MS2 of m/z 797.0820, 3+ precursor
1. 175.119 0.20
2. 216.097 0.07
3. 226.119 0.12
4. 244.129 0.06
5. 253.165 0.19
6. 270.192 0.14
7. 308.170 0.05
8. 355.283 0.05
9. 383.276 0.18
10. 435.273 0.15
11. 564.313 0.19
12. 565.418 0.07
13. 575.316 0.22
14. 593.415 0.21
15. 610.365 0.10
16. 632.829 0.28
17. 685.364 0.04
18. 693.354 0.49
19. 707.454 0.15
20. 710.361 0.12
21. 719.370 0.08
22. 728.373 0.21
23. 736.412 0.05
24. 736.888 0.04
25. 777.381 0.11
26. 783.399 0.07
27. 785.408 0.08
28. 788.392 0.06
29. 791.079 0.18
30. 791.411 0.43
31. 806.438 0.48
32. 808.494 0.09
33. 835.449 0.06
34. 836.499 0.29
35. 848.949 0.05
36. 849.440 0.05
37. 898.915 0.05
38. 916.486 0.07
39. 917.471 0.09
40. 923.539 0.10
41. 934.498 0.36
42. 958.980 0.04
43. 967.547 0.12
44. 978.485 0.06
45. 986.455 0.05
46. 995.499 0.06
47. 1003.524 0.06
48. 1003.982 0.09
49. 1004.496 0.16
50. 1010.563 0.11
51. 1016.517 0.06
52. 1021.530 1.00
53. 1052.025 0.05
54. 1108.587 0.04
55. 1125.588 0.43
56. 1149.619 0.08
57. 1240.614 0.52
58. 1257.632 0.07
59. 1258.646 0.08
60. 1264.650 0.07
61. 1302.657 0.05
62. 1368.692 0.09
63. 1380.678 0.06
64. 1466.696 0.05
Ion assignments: {"y8": 1021.530, "b11": 1240.614, "y5": 693.354, "y6": 806.438, "precursor-NH3(3+)": 791.411, "b10": 1125.588, "y7": 934.498, "b7": 836.499, "y10(2+)": 632.829, "y9(2+)": 575.316, "b5": 593.415, "b13(2+)": 728.373, "y1": 175.119, "b2-NH3": 253.165, "y4": 564.313, "b3": 383.276, "precursor-H2O(3+)": 791.079, "y8-NH3": 1004.496, "y3": 435.273, "b6": 707.454, "b2": 270.192, "b9": 1010.563, "y13(2+)": 777.381, "y17(2+)": 1003.982, "y7-NH3": 917.471, "y9": 1149.619, "b13-H2O(2+)": 719.370, "internal-SQ": 216.097, "b14-H2O(2+)": 783.399, "y10": 1264.650, "y7-H2O": 916.486, "a5": 565.418, "y8-H2O": 1003.524, "internal-DK": 244.129, "a3": 355.283, "b15(2+)": 848.949, "y12": 1466.696, "y15(2+)": 898.915}
ID: IRIPINESSDDKSQIEEFIR
Confidence: 99%
Modified residues: none | Formula: C103H169N29O36 | Precursor mass error: -1.8 ppm | Matched intensity: 81% | Bond coverage: 16 of 19 | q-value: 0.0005 | Precursor neutral mass: 2388.224 Da

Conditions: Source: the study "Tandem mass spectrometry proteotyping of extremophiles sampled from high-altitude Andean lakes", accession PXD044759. Sample conditions: organism: unclassified Chromatiaceae bacterium; strain: isolate SS13; material: cells. The digesting enzyme was trypsin. Run on Q Exactive HF.